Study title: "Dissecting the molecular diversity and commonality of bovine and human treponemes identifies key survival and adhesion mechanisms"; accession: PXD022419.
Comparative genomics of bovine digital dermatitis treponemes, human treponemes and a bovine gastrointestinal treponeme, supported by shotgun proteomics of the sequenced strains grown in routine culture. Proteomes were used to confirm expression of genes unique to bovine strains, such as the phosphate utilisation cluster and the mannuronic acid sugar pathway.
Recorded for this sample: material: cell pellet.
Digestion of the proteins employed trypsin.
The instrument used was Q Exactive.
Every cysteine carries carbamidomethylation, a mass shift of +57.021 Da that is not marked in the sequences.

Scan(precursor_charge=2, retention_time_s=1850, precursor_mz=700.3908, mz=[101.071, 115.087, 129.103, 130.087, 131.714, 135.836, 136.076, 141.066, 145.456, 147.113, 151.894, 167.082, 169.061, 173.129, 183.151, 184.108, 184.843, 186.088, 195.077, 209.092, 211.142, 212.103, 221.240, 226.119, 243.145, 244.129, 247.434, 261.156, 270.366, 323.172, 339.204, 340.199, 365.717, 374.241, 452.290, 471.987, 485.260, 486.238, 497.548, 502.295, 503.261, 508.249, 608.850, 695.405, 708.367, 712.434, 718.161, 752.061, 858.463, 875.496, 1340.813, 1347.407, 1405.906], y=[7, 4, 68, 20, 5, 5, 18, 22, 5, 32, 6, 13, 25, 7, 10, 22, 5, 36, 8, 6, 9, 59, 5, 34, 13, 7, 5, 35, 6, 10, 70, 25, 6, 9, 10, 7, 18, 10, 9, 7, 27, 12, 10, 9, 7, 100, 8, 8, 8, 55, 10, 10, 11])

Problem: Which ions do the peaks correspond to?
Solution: imm(Q) = 101.07 | y1-H2O = 129.10 | y1-NH3 = 130.09 | imm(Y) = 136.08 | y1 = 147.11 | b2-NH3 = 169.06 | b2 = 186.09 | y2-H2O = 243.15 | y2-NH3 = 244.13 | y2 = 261.16 | internal PLQ = 339.20 | internal PNK = 340.20 | y3 = 374.24 | internal PLQL = 452.29 | y4 = 502.30 | internal PNKY = 503.26 | b5-NH3 = 508.25 | y6-NH3 = 695.41 | y6 = 712.43 | y7 = 875.50

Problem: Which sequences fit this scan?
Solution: ANPNKYPLQLNK
Chance of being right: 99%

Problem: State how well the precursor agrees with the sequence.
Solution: The m/z should be 700.3883 in theory, so the error is +3.6 ppm.

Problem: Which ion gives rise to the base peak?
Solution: The peak at m/z 712.434 is the ion y6, which here means the last 6 residues (PLQLNK), charge 1+.

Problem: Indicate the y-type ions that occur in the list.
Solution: y1, y2, y3, y4, y6 and y7.